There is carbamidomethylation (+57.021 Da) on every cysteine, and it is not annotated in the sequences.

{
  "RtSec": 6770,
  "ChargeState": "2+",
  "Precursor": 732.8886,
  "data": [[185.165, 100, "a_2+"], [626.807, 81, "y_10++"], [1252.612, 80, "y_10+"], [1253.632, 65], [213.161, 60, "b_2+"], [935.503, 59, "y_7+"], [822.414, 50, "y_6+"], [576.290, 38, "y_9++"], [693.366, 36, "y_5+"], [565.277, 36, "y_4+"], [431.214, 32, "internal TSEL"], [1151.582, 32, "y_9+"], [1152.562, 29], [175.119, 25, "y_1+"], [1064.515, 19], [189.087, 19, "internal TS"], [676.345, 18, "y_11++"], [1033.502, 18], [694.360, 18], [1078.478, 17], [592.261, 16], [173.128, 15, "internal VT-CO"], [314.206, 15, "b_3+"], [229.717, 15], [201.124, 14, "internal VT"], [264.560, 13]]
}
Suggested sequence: LVTSELEKFQDR 0.99
Mods: none
Elemental formula: C64H105N17O22
Calculated mass: 1463.7620 Da
Share of listed intensity explained: 77%
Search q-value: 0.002
Measured neutral mass: 1463.763 Da
Residues the ladder does not order: S4-E5, F9-D11

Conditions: Sample origin: Homo sapiens. Peptides were generated by digestion with trypsin. The fragmentation method was HCD, and the measurements were made on Orbitrap Exploris 480.